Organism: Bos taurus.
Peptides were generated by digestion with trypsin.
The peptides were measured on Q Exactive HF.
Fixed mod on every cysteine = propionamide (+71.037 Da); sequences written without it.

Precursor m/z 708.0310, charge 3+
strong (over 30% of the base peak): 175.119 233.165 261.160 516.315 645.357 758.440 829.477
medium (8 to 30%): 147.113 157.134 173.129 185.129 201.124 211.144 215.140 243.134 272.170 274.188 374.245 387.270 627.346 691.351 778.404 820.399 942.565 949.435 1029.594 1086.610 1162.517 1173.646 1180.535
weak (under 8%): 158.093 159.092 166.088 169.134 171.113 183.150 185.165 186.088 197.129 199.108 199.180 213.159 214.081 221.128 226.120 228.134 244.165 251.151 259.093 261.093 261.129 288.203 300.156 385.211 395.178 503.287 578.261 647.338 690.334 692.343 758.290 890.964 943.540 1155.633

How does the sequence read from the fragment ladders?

The precursor at m/z 708.0310, charge 3+, has a neutral mass of 2121.071 Da.

y ions read from the C-terminal end; the starting point is water plus a proton (19.018):
y1 175.119: +156.101 = R
y2 274.188: +99.069 = V
y3 387.270: +113.082 = L/I
y4 516.315: +129.045 = E
y5 645.357: +129.042 = E
y6 758.440: +113.083 = L/I
y7 829.477: +71.037 = A
y8 942.565: +113.088 = L/I
y9 1029.594: +87.029 = S
y10 1086.610: +57.016 = G
y11 1173.646: +87.036 = S
From the last y ion to the whole peptide (MH+): 948.43 = a stretch of undetermined residues

The b ladder begins at 1.007 (a proton) and is read from the N-terminus:
b2 261.160: +260.153 = maybe F + L/I; order not shown
b3 374.245: +113.085 = L/I
b4 503.287: +129.042 = E
b6 691.351: +188.064 = maybe G + M, or S + T; order not shown
b7 820.399: +129.048 = E
b8 949.435: +129.036 = E
b? 1180.535: +231.100 = a stretch of undetermined residues

What the steps support is {260.153}LE{188.064}EESGSLALEELVR; they leave the rest open. Any L could be I.

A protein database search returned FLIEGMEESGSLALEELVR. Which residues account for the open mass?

260.153 Da is FL, whose residues add up to 260.152.
188.064 Da is GM, whose residues add up to 188.062.
Whole peptide: calculated 2121.066 Da, measured 2121.071.

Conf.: near certain
Labelled peaks:
| m/z | ion |
|---|---|
| 175.12 | y1 |
| 274.19 | y2 |
| 387.27 | y3 |
| 516.32 | y4 |
| 645.36 | y5 |
| 758.44 | y6 |
| 829.48 | y7 |
| 942.57 | y8 |
| 1029.59 | y9 |
| 1086.61 | y10 |
| 1173.65 | y11 |
| 261.16 | b2 |
| 374.25 | b3 |
| 503.29 | b4 |
| 691.35 | b6 |
| 820.40 | b7 |
| 949.44 | b8 |
| 1180.54 | b11 |
| 158.09 | y1-NH3 |
| 627.35 | y5-H2O |
| 1155.63 | y11-H2O |
| 1162.52 | b11-H2O |
| 233.17 | a2 |
| 157.13 | int. LA-CO |
| 173.13 | int. SL-CO |
| 185.13 | int. LA |
| 185.17 | int. LV-CO |
| 201.12 | int. SL |
| 213.16 | int. LV |
| 215.14 | int. IE-CO |
| 243.13 | int. IE |
| 259.09 | int. EE |
| 261.09 | int. ME |
| 300.16 | int. IEG |